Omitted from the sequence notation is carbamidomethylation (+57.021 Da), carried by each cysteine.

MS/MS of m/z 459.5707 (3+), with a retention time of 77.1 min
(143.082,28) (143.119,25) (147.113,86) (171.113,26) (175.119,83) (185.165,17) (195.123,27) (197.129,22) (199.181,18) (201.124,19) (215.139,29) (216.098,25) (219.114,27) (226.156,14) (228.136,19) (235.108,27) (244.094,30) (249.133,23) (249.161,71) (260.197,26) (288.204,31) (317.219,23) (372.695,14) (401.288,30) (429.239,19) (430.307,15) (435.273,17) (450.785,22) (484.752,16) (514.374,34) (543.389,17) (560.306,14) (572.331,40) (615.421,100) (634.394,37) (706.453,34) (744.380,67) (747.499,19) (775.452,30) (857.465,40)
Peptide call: YLNELGDHFLR
Posterior probability: 99%
Alternatives: none found
Mods: none
Formula: C63H93N17O18
Bonds covered: 6 of 10
Residues the ladder does not order: Y1-E4, G6-D7
Labelled peaks:
- y1 +R, 175.119
- y2 +L, 288.204
- y3 +F, 435.273
- y4 +H, 572.331
- y6 +GD, 744.380
- y6++, 372.695
- y7 +L, 857.465
- y7++, 429.239
- y8-H2O++, 484.752
- a2, 249.161

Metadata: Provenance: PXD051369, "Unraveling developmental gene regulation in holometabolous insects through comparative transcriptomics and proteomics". The sample analysed here came from Bombyx mori. Experimental condition: material: whole animal; time: pupa, day 3 post-pupation; stage: pupa. Protease for the digest: trypsin. How were the spectra acquired? On Orbitrap Exploris 480, using HCD.